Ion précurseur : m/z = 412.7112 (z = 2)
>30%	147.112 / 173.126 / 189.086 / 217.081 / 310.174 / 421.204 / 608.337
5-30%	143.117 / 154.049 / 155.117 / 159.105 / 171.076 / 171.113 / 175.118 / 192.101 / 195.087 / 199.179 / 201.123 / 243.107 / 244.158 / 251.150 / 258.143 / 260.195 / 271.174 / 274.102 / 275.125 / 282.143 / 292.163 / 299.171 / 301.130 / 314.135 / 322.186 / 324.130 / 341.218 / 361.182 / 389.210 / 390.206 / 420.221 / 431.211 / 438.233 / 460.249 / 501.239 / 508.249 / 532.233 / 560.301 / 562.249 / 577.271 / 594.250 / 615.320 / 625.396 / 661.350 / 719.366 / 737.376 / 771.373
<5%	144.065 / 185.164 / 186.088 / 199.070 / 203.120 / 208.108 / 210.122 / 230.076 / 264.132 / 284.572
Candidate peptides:
  SEGIQYK (prob. 0.99)
Chemical formula: C36H57N9O13
Precursor mass error: +0.3 ppm
Explained intensity: 44%
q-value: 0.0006
Observed mass: 823.408 Da
Order not shown by the fragments: none
Matched peaks:
  147.112 y1
  310.174 y2
  438.233 y3
  608.337 y5
  737.376 y6
  217.081 b2
  274.102 b3
  292.163 y2-H2O
  420.221 y3-H2O
  421.204 y3-NH3
  719.366 y6-H2O
  199.070 b2-H2O
  189.086 a2
  299.171 internal GIQ

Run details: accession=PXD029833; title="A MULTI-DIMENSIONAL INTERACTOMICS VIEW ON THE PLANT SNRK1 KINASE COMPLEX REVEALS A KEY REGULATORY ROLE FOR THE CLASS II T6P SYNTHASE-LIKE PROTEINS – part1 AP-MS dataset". The sample was obtained from Arabidopsis thaliana. GSrhino tag affinity purification on IgG magnetic beads from total protein extracts (some with DSP cross-linking or digitonin, or TAP), on-bead or in-solution Trypsin/Lys-C digestion, label-free LC-MS/MS on LTQ Orbitrap Velos or Q Exactive. Peptides were generated by digestion with trypsin.